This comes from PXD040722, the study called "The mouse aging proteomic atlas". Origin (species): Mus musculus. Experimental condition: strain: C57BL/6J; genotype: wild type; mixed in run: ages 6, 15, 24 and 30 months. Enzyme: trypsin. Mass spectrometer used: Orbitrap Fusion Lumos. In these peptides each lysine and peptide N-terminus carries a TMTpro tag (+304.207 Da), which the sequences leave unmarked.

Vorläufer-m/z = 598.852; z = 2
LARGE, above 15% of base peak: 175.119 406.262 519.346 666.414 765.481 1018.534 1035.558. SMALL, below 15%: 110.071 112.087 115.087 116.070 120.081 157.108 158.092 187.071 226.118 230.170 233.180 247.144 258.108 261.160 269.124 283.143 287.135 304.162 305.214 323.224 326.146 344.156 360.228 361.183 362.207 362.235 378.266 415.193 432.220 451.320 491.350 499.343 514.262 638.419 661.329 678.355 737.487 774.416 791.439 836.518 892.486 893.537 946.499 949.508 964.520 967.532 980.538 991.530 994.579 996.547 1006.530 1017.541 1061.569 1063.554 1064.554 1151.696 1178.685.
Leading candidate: TLFVAGER
ID confidence: 0.99
Mods: only the fixed ones
Molecular formula: C48[13C]7H90N12[15N]2O15
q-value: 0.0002
Protein match: Acyl-CoA synthetase short-chain family member 3, mitochondrial (Acss3, Q14DH7)
Position in protein: 415-422
Species: Mus musculus
Stretches of unproven order: none
Interpreted peaks: 175.12 [y1], 666.41 [b3], 765.48 [b4], 519.35 [b2], 406.26 [b1], 791.44 [y7], 158.09 [y1-17], 415.19 [y4-17], 836.52 [b5], 432.22 [y4], 678.36 [y6], 344.16 [y3-17], 120.08 [F immonium], 893.54 [b6], 361.18 [y3], 638.42 [a3], 305.21 [cleaved tag], 187.07 [internal-GE], 737.49 [a4], 287.14 [y2-17], 112.09 [R-17 immonium], 261.16 [internal-LF], 258.11 [internal-AGE], 514.26 [y5-17], 360.23 [internal-LFV], 304.16 [y2], 661.33 [y6-17], 378.27 [a1], 491.35 [a2], 157.11 [y1-18], 774.42 [y7-17], 247.14 [internal-FV]